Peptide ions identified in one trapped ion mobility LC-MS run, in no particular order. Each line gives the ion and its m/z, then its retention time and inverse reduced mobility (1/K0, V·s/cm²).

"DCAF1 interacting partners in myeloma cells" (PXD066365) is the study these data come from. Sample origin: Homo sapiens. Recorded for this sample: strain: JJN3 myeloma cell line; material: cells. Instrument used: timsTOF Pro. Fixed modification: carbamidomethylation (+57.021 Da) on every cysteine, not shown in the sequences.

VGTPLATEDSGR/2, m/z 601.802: 41.0 min, 1/K0 0.886
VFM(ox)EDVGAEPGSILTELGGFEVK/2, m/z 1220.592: 109.0 min, 1/K0 1.286
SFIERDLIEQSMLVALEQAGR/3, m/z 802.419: 108.5 min, 1/K0 1.024
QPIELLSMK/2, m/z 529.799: 75.4 min, 1/K0 0.873
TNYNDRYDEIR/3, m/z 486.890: 41.6 min, 1/K0 0.770
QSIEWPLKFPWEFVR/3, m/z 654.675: 109.3 min, 1/K0 0.844
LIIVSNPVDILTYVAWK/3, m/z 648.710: 115.9 min, 1/K0 0.927
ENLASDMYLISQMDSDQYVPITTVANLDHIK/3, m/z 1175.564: 110.7 min, 1/K0 1.120
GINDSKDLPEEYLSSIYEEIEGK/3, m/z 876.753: 110.1 min, 1/K0 0.963
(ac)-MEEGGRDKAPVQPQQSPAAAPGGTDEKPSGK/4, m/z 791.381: 47.6 min, 1/K0 1.009
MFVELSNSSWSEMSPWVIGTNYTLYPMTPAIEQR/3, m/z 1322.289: 115.3 min, 1/K0 1.170
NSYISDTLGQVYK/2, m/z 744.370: 80.9 min, 1/K0 0.987
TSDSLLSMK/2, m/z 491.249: 54.3 min, 1/K0 0.828
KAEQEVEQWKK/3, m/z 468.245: 14.9 min, 1/K0 0.745
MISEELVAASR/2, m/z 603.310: 62.6 min, 1/K0 0.886
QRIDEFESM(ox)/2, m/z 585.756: 47.4 min, 1/K0 0.862
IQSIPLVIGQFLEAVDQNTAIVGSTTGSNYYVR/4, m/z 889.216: 118.9 min, 1/K0 1.137
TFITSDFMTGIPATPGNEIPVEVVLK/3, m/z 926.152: 111.0 min, 1/K0 1.017
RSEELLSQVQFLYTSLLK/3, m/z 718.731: 110.5 min, 1/K0 0.953
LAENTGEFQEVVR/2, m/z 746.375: 64.7 min, 1/K0 0.970
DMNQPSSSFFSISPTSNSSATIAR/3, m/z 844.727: 92.3 min, 1/K0 0.967
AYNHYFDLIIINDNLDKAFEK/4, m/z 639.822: 102.1 min, 1/K0 0.914
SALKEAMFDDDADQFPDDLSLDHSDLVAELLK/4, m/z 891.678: 109.2 min, 1/K0 0.949
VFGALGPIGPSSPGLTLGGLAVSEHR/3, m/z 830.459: 99.7 min, 1/K0 1.076
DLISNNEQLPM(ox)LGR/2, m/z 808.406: 83.8 min, 1/K0 1.019
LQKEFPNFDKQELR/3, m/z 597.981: 57.7 min, 1/K0 0.827
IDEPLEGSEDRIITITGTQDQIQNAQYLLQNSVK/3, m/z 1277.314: 105.2 min, 1/K0 1.215
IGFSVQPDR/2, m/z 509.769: 55.6 min, 1/K0 0.827
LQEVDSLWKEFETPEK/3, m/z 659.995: 93.9 min, 1/K0 0.879
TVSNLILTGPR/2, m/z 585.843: 66.4 min, 1/K0 0.899
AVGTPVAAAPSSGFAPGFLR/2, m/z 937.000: 90.4 min, 1/K0 1.124
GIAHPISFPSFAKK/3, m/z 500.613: 63.9 min, 1/K0 0.797
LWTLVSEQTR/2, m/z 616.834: 72.8 min, 1/K0 0.912
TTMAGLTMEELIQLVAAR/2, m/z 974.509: 116.1 min, 1/K0 1.180
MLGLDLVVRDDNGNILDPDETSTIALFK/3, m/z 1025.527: 110.9 min, 1/K0 1.050
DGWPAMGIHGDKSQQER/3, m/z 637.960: 50.3 min, 1/K0 0.881